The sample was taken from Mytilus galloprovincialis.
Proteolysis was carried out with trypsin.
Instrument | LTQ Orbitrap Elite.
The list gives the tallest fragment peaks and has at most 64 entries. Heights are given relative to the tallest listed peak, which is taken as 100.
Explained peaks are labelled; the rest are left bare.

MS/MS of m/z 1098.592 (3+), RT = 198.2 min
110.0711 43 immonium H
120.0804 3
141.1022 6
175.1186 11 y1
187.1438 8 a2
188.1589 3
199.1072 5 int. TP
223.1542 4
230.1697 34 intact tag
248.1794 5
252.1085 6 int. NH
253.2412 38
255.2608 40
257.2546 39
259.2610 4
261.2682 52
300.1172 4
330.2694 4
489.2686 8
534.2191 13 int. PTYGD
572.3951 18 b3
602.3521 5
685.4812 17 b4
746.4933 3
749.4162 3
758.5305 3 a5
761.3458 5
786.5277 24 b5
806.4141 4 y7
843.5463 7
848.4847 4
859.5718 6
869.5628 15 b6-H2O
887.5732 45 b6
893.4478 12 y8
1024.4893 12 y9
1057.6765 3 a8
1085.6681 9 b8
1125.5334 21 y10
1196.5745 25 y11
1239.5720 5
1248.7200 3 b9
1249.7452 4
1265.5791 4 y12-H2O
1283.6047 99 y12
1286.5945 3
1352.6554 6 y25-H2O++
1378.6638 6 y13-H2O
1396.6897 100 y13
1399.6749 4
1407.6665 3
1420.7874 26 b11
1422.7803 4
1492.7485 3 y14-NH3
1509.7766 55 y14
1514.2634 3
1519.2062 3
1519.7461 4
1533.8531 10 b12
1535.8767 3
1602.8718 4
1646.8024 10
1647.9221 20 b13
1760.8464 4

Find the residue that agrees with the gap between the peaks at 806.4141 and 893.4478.
The step is 87.0337; serine (S) has residue mass 87.0320 and matches it.

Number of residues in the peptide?
A total of 28 residues.

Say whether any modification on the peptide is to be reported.
Yes, specifically a TMT 6/10/11-plex tag on K3 and carbamidomethylation on C26.

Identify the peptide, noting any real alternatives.
TLK(tmt)LTTPTYGDLNHLISATMSGVTTC(cam)LR 0.90

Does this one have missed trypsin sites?
1 missed, following K3.

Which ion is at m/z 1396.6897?
m/z 1396.6897 corresponds to y13, i.e. the last 13 residues (ISATMSGVTTCLR), charge 1+.